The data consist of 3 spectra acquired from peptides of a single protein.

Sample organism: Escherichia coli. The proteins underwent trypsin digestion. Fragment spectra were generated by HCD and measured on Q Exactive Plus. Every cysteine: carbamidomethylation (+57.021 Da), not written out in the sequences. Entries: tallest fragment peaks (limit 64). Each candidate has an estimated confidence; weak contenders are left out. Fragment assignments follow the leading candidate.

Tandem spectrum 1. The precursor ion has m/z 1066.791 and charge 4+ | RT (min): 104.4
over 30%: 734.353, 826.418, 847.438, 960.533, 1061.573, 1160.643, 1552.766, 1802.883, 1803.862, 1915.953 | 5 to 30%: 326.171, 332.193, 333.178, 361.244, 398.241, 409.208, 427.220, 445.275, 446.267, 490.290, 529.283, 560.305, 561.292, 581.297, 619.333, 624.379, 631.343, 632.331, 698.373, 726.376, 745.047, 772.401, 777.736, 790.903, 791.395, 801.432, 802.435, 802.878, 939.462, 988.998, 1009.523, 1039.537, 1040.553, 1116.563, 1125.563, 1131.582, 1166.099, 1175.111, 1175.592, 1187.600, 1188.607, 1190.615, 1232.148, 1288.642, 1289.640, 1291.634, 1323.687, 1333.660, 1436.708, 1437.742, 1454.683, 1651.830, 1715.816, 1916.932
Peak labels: y3 at 361.244, y4 at 490.290, y5 at 619.333, y6 at 734.353, y7 at 847.438, y8 at 960.533, y9 at 1061.573, y10 at 1160.643, y11 at 1323.687, y12 at 1437.742, y13 at 1552.766, y14 at 1715.816, y15 at 1802.883, y16 at 1915.953, b7 at 624.379, b15 2+ at 726.376, b16 2+ at 790.903, b17 at 1651.830, b17 2+ at 826.418, b19 2+ at 939.462, b20 2+ at 988.998, b21 2+ at 1039.537, b23 2+ at 1125.563, b24 2+ at 1175.111, y24-H2O 2+ at 1333.660, b23-H2O 2+ at 1116.563, b24-H2O 2+ at 1166.099, internal PEV at 326.171, internal PEVT at 427.220
Ranked matches: {"GAKPAAKPQETSVADEAPEVTATVISYDNYVTILDEETLK": "99%"}

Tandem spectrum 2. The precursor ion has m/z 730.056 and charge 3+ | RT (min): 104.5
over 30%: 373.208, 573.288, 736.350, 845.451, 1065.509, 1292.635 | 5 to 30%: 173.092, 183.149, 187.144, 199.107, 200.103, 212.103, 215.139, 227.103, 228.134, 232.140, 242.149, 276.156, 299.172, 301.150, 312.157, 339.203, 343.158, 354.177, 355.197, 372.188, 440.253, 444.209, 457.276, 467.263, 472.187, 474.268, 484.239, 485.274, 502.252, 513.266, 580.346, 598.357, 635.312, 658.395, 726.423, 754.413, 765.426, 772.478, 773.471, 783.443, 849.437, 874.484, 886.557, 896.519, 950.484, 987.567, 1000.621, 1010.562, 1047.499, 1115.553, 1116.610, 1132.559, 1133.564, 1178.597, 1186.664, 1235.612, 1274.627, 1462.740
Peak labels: y2 at 276.156, y3 at 373.208, y4 at 502.252, y5 at 573.288, y6 at 736.350, y7 at 849.437, y8 at 950.484, y9 at 1065.509, y10 at 1178.597, y11 at 1235.612, y12 at 1292.635, y14 at 1462.740, b2 at 173.092, b3 at 301.150, b4 at 372.188, b5 at 485.274, b6 at 598.357, b7 at 726.423, b8 at 783.443, b9 at 896.519, b11 at 1010.562, y3-H2O at 355.197, y4-H2O at 484.239, y9-H2O at 1047.499, y12-H2O at 1274.627, b4-H2O at 354.177, b5-H2O at 467.263, b6-H2O at 580.346, b8-H2O at 765.426, a5 at 457.276, internal TL-CO at 187.144, internal EP-CO at 199.107, internal AQ at 200.103, internal TL at 215.139, internal EP at 227.103, internal GLG at 228.134, internal LQ at 242.149, internal LQG at 299.172, internal GGLD at 343.158
Ranked matches: {"TAQALLQGLGGLDTLYAEPEK": "99%"}
Probable second peptide in the scan: NPMELTDVADLLK (2+), giving b2 at 212.103, b4 at 472.187, y8 at 874.484, y9 at 987.567, y10 at 1116.610

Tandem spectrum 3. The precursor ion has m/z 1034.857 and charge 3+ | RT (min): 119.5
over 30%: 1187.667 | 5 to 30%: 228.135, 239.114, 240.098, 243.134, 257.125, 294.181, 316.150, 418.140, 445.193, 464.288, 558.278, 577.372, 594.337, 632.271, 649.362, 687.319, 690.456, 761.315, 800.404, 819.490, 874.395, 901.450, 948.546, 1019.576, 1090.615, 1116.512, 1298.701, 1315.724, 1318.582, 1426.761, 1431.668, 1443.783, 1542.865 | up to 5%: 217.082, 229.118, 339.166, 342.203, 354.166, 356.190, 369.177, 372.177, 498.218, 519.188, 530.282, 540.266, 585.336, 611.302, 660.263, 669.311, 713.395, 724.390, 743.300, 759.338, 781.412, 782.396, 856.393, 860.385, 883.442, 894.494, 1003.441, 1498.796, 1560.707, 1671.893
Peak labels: y2 at 294.181, y4 at 464.288, y5 at 577.372, y6 at 690.456, y7 at 819.490, y8 at 948.546, y9 at 1019.576, y10 at 1090.615, y11 at 1187.667, y11 2+ at 594.337, y12 at 1315.724, y13 at 1443.783, y14 at 1542.865, y15 at 1671.893, b2 at 217.082, b3 at 316.150, b4 at 445.193, b5 at 558.278, b6 at 687.319, b7 at 800.404, b8 at 901.450, b11 at 1318.582, b12 at 1431.668, b13 at 1560.707, y11-H2O 2+ at 585.336, y12-NH3 at 1298.701, y12-H2O 2+ at 649.362, y13-NH3 at 1426.761, y13-H2O 2+ at 713.395, b5-H2O at 540.266, b6-H2O at 669.311, b7-H2O at 782.396, b8-H2O at 883.442, a5 at 530.282, internal VQ at 228.135, internal VE at 229.118, internal EL at 243.134, internal QQ at 257.125, internal VEL at 342.203, internal ELE-H2O at 354.166, internal PAAE at 369.177, internal ELE at 372.177, internal CEQ at 418.140, internal PAAEE at 498.218, internal TCEQ at 519.188, internal PAAEEL at 611.302
Ranked matches: {"TDVELELTCEQLEVQQPAAEELLGLFK": "99%"}

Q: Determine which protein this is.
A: DNA polymerase I (polA, P00582).

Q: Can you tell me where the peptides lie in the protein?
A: TAQALLQGLGGLDTLYAEPEK (200-220), TDVELELTCEQLEVQQPAAEELLGLFK (254-280), GAKPAAKPQETSVADEAPEVTATVISYDNYVTILDEETLK (301-340).

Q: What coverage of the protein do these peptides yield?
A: Of the 928 residues in the protein, the peptides cover 88, or 9%.